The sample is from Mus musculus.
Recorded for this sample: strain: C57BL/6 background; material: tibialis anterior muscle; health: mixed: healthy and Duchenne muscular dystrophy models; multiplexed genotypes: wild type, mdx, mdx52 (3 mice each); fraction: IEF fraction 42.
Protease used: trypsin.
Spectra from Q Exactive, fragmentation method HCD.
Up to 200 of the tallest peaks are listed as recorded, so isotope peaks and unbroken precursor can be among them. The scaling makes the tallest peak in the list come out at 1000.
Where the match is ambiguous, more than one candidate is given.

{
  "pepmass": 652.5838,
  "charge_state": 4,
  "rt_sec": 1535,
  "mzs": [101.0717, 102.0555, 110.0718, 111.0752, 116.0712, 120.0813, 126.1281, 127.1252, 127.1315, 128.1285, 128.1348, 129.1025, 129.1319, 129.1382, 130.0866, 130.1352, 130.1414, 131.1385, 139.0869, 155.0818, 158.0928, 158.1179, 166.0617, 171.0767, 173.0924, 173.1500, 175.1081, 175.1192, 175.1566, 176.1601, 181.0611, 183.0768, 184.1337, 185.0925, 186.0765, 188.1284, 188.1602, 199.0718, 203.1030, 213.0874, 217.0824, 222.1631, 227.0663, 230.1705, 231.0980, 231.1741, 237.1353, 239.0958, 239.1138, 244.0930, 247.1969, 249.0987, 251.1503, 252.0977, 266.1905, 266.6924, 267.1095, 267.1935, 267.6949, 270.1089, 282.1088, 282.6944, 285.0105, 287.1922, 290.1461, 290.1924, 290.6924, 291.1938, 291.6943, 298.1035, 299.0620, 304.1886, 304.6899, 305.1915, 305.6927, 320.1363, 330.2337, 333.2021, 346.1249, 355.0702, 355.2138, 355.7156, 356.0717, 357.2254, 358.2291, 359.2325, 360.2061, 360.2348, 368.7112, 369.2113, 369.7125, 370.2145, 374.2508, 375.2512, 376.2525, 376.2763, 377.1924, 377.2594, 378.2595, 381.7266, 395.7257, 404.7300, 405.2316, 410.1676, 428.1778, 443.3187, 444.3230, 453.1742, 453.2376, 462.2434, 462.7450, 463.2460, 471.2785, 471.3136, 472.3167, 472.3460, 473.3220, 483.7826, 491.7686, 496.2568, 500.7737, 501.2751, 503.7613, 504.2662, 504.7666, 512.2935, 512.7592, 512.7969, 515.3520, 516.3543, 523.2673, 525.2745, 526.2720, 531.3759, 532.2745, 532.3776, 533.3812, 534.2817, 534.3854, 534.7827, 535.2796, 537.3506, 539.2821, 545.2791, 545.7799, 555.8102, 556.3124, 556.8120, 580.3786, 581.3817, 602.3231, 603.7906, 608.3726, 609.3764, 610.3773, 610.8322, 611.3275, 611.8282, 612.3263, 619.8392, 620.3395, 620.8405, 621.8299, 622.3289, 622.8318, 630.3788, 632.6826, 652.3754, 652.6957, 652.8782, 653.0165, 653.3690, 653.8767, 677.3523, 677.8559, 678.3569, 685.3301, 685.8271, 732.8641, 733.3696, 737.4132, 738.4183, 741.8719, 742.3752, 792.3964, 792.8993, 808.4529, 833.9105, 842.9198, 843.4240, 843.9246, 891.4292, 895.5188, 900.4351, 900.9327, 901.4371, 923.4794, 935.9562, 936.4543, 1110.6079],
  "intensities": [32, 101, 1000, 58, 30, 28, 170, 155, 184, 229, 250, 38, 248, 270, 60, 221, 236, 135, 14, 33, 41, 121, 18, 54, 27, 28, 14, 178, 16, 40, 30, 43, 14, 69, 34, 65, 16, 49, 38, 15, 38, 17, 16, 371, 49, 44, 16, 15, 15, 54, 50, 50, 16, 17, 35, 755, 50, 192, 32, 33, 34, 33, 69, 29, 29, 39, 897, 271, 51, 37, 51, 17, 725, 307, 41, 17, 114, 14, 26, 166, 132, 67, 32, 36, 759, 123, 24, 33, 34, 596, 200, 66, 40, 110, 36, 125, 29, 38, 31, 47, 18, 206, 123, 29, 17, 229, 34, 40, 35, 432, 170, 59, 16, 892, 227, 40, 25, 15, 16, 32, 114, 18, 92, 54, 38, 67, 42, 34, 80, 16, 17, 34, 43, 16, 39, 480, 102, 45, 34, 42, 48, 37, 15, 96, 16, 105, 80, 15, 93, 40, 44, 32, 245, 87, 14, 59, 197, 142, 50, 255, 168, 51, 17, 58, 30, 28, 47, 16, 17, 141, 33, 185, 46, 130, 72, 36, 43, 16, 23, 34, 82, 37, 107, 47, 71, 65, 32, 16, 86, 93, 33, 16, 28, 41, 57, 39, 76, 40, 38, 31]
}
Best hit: [TMT6plex]-QIHEADTTEDQSGATFDK[TMT6plex]R, probability 0.99
Precursor error: +3.2 ppm
Explained intensity: 76%
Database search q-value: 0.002
Precursor neutral mass: 2606.306 Da
Residues the ladder does not order: T15-D17
Ions assigned:
175.1192 y1
532.3776 y2
266.6924 y2^2+
895.5188 y5
483.7826 y6^2+
512.2935 y7^2+
1110.6079 y8
555.8102 y8^2+
619.8392 y9^2+
677.3523 y10^2+
741.8719 y11^2+
792.3964 y12^2+
842.9198 y13^2+
900.4351 y14^2+
935.9562 y15^2+
358.2291 b1
471.3136 b2
608.3726 b3
304.6899 b3^2+
737.4132 b4
369.2113 b4^2+
808.4529 b5
404.7300 b5^2+
923.4794 b6
462.2434 b6^2+
685.3301 b10^2+
158.0928 y1-NH3
515.3520 y2-NH3
630.3788 y3-NH3
610.8322 y9-H2O^2+
611.3275 y9-NH3^2+
732.8641 y11-H2O^2+
833.9105 y13-H2O^2+
891.4292 y14-H2O^2+
360.2061 b4-H2O^2+
395.7257 b5-H2O^2+
453.2376 b6-H2O^2+
503.7613 b7-H2O^2+
330.2337 a1
443.3187 a2
580.3786 a3
155.0818 int. AT-H2O
173.0924 int. AT
175.1081 int. TT-CO
185.0925 int. TT-H2O
199.0718 int. DT-H2O
203.1030 int. TT
213.0874 int. TE-H2O
217.0824 int. DT
231.0980 int. TE
239.1138 int. HE-CO
244.0930 int. DQ
249.0987 int. HE-H2O
251.1503 int. IH
267.1095 int. HE
346.1249 int. TED
453.1742 int. HEAD
101.0717 immonium Q
102.0555 immonium E
110.0718 immonium H
120.0813 immonium F
230.1705 tag ion
126.1281 reporter
127.1252 reporter
127.1315 reporter
128.1285 reporter
128.1348 reporter
129.1319 reporter
129.1382 reporter
130.1352 reporter
130.1414 reporter
131.1385 reporter
111.0752 immonium H iso1
231.1741 tag ion iso1
267.1935 y2^2+ iso1
267.6949 y2^2+ iso2
305.1915 b3^2+ iso1
305.6927 b3^2+ iso2
359.2325 b1 iso1
360.2348 b1 iso2
369.7125 b4^2+ iso1
370.2145 b4^2+ iso2
405.2316 b5^2+ iso1
444.3230 a2 iso1
462.7450 b6^2+ iso1
463.2460 b6^2+ iso2
472.3167 b2 iso1
473.3220 b2 iso2
504.2662 b7-H2O^2+ iso1
504.7666 b7-H2O^2+ iso2
512.7969 y7^2+ iso1
516.3543 y2-NH3 iso1
533.3812 y2 iso1
534.3854 y2 iso2
556.3124 y8^2+ iso1
556.8120 y8^2+ iso2
581.3817 a3 iso1
609.3764 b3 iso1
610.3773 b3 iso2
611.8282 y9-NH3^2+ iso1
612.3263 y9-NH3^2+ iso2
620.3395 y9^2+ iso1
620.8405 y9^2+ iso2
677.8559 y10^2+ iso1
678.3569 y10^2+ iso2
685.8271 b10^2+ iso1
733.3696 y11-H2O^2+ iso1
738.4183 b4 iso1
742.3752 y11^2+ iso1
792.8993 y12^2+ iso1
843.4240 y13^2+ iso1
843.9246 y13^2+ iso2
900.9327 y14^2+ iso1
901.4371 y14^2+ iso2
936.4543 y15^2+ iso1